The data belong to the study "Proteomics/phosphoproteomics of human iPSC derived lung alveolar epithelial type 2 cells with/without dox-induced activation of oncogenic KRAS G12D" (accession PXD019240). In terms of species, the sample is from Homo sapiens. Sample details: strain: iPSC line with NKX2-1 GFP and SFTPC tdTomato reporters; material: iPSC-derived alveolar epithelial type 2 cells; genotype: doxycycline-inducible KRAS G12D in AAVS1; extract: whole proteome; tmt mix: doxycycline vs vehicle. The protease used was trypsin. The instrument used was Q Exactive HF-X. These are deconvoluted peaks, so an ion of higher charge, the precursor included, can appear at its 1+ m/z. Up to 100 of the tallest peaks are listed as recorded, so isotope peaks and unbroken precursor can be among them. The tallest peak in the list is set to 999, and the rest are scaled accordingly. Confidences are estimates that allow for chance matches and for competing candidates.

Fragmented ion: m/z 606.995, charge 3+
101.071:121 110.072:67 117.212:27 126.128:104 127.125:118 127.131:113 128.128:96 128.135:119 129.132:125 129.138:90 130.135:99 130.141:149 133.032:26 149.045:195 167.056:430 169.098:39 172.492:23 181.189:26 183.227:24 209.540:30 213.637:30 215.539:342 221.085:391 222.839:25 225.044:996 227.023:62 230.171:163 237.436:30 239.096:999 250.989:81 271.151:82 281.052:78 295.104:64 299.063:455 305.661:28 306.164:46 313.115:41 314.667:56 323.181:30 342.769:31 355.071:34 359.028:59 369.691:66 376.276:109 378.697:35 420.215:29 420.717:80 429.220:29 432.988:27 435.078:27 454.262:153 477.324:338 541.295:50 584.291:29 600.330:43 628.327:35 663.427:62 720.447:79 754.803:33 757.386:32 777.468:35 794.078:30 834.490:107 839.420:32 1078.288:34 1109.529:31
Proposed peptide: [TMT6plex]-SHSSQTQGGGSVTK[TMT6plex], probability 0.99
Molecular formula: C69[13C]8H129N21[15N]2O27
Calculated mass: 1817.9637 Da
Cleavage: one end was not made by the enzyme
Order not shown by the fragments: S1-H2, S11-V12
Assigned peaks: 101.071 imm. Q, 110.072 imm. H, 126.128 reporter, 127.125 reporter, 127.131 reporter, 128.128 reporter, 128.135 reporter, 129.132 reporter, 129.138 reporter, 130.135 reporter, 130.141 reporter, 230.171 whole tag, 271.151 b3++, 305.661 b4-H2O++, 314.667 b4++, 369.691 b5-H2O++, 376.276 y1, 378.697 b5++, 420.215 b6-H2O++, 429.220 b6++, 454.262 b2, 477.324 y2, 541.295 b3, 600.330 a4, 628.327 b4, 663.427 y4, 720.447 y5, 777.468 y6, 834.490 y7, 839.420 b6-H2O